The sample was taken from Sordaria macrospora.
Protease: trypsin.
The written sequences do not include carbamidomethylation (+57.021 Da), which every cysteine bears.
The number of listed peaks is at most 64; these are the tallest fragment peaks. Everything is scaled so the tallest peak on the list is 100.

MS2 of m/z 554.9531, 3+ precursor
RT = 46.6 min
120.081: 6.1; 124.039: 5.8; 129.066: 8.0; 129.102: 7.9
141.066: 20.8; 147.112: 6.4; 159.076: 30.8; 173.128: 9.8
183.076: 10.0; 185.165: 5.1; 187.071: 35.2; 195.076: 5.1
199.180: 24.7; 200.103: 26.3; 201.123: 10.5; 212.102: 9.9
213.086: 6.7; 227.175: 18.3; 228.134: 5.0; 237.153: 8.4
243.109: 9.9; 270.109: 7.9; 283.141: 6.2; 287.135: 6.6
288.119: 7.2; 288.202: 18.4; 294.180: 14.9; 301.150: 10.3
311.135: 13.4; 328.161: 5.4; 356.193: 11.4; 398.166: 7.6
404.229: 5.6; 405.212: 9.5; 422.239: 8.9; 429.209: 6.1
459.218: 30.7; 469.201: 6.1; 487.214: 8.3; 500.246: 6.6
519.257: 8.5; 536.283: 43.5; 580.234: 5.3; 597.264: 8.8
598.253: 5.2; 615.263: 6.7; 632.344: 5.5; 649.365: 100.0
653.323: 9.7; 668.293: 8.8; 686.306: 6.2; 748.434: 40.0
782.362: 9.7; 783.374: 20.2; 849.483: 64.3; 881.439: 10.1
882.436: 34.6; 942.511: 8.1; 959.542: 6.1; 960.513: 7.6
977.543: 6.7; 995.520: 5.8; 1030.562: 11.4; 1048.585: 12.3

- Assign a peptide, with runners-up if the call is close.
  GETQAQAQTVLNQFK
Probability correct: 0.99

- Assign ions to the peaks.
  147.112 (y1), 294.180 (y2), 422.239 (y3), 536.283 (y4), 649.365 (y5), 748.434 (y6), 849.483 (y7), 977.543 (y8), 1048.585 (y9), 187.071 (b2), 288.119 (b3), 487.214 (b5), 686.306 (b7), 129.102 (y1-H2O), 404.229 (y3-H2O), 405.212 (y3-NH3), 519.257 (y4-NH3), 632.344 (y5-NH3), 960.513 (y8-NH3), 1030.562 (y9-H2O), 270.109 (b3-H2O), 398.166 (b4-H2O), 469.201 (b5-H2O), 597.264 (b6-H2O), 598.253 (b6-NH3), 668.293 (b7-H2O), 159.076 (a2), 459.218 (a5), 173.128 (int TV-CO), 200.103 (int QA), 201.123 (int TV), 228.134 (int LN), 243.109 (int NQ), 283.141 (int TQA-H2O), 301.150 (int TQA), 328.161 (int QAQ), 356.193 (int LNQ), 429.209 (int TQAQ), 120.081 (immonium F)

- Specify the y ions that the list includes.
  y1, y2, y3, y4, y5, y6, y7, y8 and y9.

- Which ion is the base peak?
  The ion y5 accounts for m/z 649.365: the last 5 residues (LNQFK), charge 1+.

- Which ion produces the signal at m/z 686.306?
  m/z 686.306 is assigned as b7, that is, the first 7 residues (GETQAQA), charge 1+.

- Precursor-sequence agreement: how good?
  Computed m/z 554.9530, giving +0.1 ppm error.